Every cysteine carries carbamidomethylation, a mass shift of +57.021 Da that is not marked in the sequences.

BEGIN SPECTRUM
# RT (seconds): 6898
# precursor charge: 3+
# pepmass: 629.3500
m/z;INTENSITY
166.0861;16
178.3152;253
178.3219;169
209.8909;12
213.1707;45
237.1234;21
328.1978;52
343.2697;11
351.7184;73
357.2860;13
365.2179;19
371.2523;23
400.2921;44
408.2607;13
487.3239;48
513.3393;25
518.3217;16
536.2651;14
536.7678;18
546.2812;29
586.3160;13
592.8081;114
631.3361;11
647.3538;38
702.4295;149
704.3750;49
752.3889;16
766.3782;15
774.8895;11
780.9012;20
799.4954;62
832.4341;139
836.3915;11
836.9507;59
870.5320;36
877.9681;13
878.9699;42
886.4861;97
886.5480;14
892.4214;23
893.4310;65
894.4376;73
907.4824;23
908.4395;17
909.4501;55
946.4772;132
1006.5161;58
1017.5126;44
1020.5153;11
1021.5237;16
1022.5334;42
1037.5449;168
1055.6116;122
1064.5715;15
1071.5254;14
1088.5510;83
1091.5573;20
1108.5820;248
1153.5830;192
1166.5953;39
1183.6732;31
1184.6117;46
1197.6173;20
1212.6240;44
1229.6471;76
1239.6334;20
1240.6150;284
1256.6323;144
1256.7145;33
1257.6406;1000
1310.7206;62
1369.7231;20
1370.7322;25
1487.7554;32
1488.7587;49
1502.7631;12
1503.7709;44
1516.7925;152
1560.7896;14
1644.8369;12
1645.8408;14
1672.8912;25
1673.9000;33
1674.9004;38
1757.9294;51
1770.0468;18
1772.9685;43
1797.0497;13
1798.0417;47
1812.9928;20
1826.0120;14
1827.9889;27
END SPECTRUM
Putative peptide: LLVGSCGQNAALPAFRVL, 99%
Formula: C84H140N24O23S | From protein: IgGFc-binding protein (FCGBP, Q9Y6R7) | Location: 889-906 | Neutral mass: 1885.028 Da | Stretches of unproven order: L2-V3, P13-A14
What each peak is:
343.27,c3
351.72,y6++
371.25,z3
400.29,c4
408.26,y7++
487.32,c5
518.32,z4
647.35,c6
702.43,y6
704.38,c7
752.39,y14++
780.90,y15++
799.50,z7
832.43,c8
836.95,c16++
870.53,z8
877.97,b17++
878.97,z17++
886.49,c17++
886.55,y8
946.48,c9
1017.51,c10
1055.61,z10
1071.53,b11
1088.55,c11
1166.60,b12-H2O
1183.67,z11
1184.61,b12
1256.71,y12
1369.72,c14
1370.73,c14 isotope
1487.76,z14
1488.76,z14+H
1503.77,y14
1516.79,c15
1560.79,y15
1672.89,c16
1673.90,c16 isotope
1674.90,c16 2nd isotope
1757.93,z17+H
Probably co-isolated: SFLQDMGLKAF (2+, m/z 628.82): y1 166.09, y2 237.12, y3 365.22, b8 892.42, y8 909.45, b9 1020.52, y9 1022.53, b10 1091.56

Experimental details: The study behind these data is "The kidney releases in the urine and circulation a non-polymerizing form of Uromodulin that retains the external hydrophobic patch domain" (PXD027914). Organism of origin: Homo sapiens. Cleavage enzyme: chymotrypsin. Fragmentation was carried out by EThcD.